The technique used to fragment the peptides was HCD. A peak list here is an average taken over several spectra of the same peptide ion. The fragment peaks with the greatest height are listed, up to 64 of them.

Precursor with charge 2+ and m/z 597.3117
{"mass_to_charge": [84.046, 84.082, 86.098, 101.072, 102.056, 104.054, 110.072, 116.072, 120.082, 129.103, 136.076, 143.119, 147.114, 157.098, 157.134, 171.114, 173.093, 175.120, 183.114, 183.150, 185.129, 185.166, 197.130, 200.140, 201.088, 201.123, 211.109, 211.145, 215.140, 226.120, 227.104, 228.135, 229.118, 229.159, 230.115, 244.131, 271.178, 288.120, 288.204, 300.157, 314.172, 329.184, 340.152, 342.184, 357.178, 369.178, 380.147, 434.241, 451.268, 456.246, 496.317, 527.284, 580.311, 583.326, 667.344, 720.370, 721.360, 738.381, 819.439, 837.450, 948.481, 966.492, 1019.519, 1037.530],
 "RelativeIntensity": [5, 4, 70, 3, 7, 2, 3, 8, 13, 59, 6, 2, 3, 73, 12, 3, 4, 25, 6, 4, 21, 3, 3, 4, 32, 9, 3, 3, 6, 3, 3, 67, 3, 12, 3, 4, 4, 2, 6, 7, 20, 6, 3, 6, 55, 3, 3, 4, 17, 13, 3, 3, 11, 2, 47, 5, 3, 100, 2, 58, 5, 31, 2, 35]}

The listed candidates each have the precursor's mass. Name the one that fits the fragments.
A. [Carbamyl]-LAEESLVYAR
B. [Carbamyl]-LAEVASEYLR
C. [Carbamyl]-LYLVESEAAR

The peptide is [Carbamyl]-LAEVASEYLR (B).

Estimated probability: 99%
Peaks accounted for:
ion	m/z
y1+	175.120
y2+	288.204
y3+	451.268
y4+	580.311
y5+	667.344
y6+	738.381
y7+	837.450
y8+	966.492
y9+	1037.530
b1+	157.098
b2+	228.135
b3+	357.178
b4+	456.246
b5+	527.284
y2-NH3+	271.178
y3-NH3+	434.241
y6-H2O+	720.370
y6-NH3+	721.360
y7-H2O+	819.439
y8-H2O+	948.481
a1+	129.103
a2+	200.140
a3+	329.184
VA-CO internal	143.119
VA internal	171.114
AE-CO internal	173.093
AE internal	201.088
EV-CO internal	201.123
EV-H2O internal	211.109
EV internal	229.118
ASE internal	288.120
AEV internal	300.157
SEY internal	380.147
immonium E-H2O	84.046
immonium L/I	86.098
immonium E	102.056
immonium Y	136.076